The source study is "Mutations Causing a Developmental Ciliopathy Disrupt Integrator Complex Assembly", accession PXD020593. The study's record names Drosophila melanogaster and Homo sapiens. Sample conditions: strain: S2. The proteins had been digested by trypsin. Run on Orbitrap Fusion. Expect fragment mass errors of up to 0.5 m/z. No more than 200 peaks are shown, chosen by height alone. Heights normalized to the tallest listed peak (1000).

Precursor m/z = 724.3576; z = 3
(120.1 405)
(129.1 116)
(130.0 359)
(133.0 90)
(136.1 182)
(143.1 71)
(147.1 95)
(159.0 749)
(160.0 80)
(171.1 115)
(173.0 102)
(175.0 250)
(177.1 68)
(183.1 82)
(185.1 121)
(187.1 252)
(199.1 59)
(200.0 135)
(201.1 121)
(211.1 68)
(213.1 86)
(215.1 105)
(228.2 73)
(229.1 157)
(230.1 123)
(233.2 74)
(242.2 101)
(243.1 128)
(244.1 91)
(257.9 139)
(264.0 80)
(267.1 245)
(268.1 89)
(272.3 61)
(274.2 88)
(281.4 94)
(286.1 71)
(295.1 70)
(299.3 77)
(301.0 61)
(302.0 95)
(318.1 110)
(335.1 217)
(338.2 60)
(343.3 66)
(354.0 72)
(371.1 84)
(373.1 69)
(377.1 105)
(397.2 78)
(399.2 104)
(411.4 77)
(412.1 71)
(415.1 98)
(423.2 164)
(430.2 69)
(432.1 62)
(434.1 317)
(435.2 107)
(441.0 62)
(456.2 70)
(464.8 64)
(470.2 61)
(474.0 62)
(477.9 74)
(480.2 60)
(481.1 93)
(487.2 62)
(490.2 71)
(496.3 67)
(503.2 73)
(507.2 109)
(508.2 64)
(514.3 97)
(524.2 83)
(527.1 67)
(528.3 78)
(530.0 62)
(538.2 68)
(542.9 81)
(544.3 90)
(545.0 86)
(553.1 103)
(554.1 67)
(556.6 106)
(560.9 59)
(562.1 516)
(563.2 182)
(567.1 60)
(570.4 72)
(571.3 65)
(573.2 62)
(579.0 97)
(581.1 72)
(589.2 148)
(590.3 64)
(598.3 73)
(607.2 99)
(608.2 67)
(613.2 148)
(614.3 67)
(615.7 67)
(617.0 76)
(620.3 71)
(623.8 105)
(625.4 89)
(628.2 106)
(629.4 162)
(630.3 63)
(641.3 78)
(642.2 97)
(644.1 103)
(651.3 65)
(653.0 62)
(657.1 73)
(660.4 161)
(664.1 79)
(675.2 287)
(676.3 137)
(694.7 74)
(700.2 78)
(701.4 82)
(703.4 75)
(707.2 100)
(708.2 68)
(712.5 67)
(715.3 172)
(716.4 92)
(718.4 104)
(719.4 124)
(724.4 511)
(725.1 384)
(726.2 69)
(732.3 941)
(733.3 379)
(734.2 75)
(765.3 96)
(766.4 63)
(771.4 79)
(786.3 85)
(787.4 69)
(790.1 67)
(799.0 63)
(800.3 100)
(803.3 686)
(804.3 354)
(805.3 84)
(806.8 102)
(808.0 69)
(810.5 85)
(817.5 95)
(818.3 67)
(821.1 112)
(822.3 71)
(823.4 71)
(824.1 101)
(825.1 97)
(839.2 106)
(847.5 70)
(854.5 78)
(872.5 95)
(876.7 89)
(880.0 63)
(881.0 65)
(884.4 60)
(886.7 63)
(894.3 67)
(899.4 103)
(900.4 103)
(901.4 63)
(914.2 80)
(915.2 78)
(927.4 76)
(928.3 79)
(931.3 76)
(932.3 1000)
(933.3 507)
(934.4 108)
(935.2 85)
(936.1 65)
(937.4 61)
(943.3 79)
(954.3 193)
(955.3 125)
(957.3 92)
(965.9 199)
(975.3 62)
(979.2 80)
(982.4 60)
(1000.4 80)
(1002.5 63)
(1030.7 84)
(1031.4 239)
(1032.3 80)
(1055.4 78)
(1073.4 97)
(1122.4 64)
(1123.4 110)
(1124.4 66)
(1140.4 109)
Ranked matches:
1) FFQTTTLDWVEAGLQVC(+57.02)R	high, 99%
Modifications: carbamidomethylation on C17; Elemental formula: C98H147N25O29S; Calculated monoisotopic mass: 2170.0517 Da; Error: -0.3 ppm; Explained intensity: 35%; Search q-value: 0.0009; Measured neutral mass: 2170.051 Da
Annotated peaks: 175.0 -> y1, 335.1 -> y2, 434.1 -> y3, 562.1 -> y4, 675.2 -> y5, 732.3 -> y6, 803.3 -> y7, 932.3 -> y8, 1031.4 -> y9, 295.1 -> b2, 423.2 -> b3, 524.2 -> b4, 954.3 -> b8, 1140.4 -> b9, 715.3 -> y6-17, 786.3 -> y7-17, 607.2 -> b5-18, 507.2 -> b4-17 or y9-18^2+, 120.1 -> imm. F, 159.0 -> imm. W, 435.2 -> y3 isotope, 563.2 -> y4 isotope, 676.3 -> y5 isotope, 716.4 -> y6-17 isotope, 733.3 -> y6 isotope, 804.3 -> y7 isotope, 933.3 -> y8 isotope, 955.3 -> b8 isotope, 1032.3 -> y9 isotope